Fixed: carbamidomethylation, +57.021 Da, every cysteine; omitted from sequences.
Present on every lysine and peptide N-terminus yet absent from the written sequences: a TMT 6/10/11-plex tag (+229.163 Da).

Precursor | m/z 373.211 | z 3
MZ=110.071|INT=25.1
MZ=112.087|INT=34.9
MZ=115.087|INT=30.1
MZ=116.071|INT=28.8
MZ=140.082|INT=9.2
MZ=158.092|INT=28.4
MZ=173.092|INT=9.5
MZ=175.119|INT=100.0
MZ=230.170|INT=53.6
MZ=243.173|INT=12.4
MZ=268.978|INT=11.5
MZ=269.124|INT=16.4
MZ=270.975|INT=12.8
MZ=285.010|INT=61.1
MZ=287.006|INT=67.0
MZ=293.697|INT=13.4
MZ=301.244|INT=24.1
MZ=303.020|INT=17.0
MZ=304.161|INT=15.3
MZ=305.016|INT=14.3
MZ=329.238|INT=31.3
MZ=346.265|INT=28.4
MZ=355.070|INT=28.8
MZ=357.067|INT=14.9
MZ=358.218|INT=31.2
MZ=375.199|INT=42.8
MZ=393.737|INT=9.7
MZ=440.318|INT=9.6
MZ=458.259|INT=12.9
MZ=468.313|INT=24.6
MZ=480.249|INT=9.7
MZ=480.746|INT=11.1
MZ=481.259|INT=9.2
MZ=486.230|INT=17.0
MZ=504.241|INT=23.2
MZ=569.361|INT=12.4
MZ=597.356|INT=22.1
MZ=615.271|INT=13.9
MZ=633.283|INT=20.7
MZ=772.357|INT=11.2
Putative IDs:
1. VREEAER [99%]
Calculated mass: 1116.6090 Da | Matched intensity: 49% | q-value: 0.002 | Protein match: Ensconsin (MAP7, Q14244) | Organism: Homo sapiens | Observed mass: 1116.611 Da | Order not fixed by the main ion series: none
Assignments:
MZ=110.071|INT=25.1 = ?
MZ=112.087|INT=34.9 = Imm-R-NH3
MZ=115.087|INT=30.1 = ?
MZ=116.071|INT=28.8 = ?
MZ=140.082|INT=9.2 = ?
MZ=158.092|INT=28.4 = y1-NH3
MZ=173.092|INT=9.5 = ?
MZ=175.119|INT=100.0 = y1
MZ=230.170|INT=53.6 = intact tag
MZ=243.173|INT=12.4 = b2++
MZ=268.978|INT=11.5 = ?
MZ=269.124|INT=16.4 = ?
MZ=270.975|INT=12.8 = ?
MZ=285.010|INT=61.1 = ?
MZ=287.006|INT=67.0 = ?
MZ=293.697|INT=13.4 = ?
MZ=301.244|INT=24.1 = a1
MZ=303.020|INT=17.0 = ?
MZ=304.161|INT=15.3 = y2
MZ=305.016|INT=14.3 = ?
MZ=329.238|INT=31.3 = b1
MZ=346.265|INT=28.4 = ?
MZ=355.070|INT=28.8 = ?
MZ=357.067|INT=14.9 = ?
MZ=358.218|INT=31.2 = ?
MZ=375.199|INT=42.8 = y3
MZ=393.737|INT=9.7 = ?
MZ=440.318|INT=9.6 = ?
MZ=458.259|INT=12.9 = ?
MZ=468.313|INT=24.6 = b2-NH3
MZ=480.249|INT=9.7 = ?
MZ=480.746|INT=11.1 = ?
MZ=481.259|INT=9.2 = ?
MZ=486.230|INT=17.0 = y4-H2O
MZ=504.241|INT=23.2 = y4
MZ=569.361|INT=12.4 = ?
MZ=597.356|INT=22.1 = b3-NH3
MZ=615.271|INT=13.9 = y5-H2O
MZ=633.283|INT=20.7 = y5
MZ=772.357|INT=11.2 = y6-NH3

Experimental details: Sample from Homo sapiens. The sample: strain: KKU-213; material: biliary tract cancer cells; extract: whole proteome. For digestion, trypsin was used. The peptides were measured on Q Exactive.